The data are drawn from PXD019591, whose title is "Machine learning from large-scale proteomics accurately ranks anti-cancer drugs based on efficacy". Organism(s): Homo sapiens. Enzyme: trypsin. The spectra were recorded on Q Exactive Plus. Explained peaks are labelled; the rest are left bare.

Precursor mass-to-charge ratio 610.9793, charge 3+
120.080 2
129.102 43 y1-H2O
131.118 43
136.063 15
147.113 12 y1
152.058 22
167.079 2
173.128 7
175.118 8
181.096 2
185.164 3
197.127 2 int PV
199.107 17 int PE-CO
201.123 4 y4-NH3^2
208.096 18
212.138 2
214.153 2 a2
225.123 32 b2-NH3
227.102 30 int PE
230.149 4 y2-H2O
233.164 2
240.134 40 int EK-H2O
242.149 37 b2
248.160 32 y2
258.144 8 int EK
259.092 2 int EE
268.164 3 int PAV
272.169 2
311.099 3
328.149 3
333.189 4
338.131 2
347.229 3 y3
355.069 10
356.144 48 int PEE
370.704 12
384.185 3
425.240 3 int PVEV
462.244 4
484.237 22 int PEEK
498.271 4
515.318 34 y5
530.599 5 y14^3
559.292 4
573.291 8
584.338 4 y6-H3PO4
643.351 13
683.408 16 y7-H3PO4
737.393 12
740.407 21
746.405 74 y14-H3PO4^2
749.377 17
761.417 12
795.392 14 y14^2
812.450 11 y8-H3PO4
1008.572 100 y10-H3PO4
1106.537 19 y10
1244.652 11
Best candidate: IQPEEKPVEVS[+79.9663]PAVTK (confidence 0.99)
Mods: phosphorylation on S11; Elemental formula: C78H132N19O29P; Calculated mass: 1829.9176 Da; Precursor mass error: -0.8 ppm; Share of listed intensity explained: 69%; Bond coverage: 6 of 15; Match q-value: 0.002; Order not fixed by the main ion series: I1-Q2, P3-K6, P7-S11, P12-A13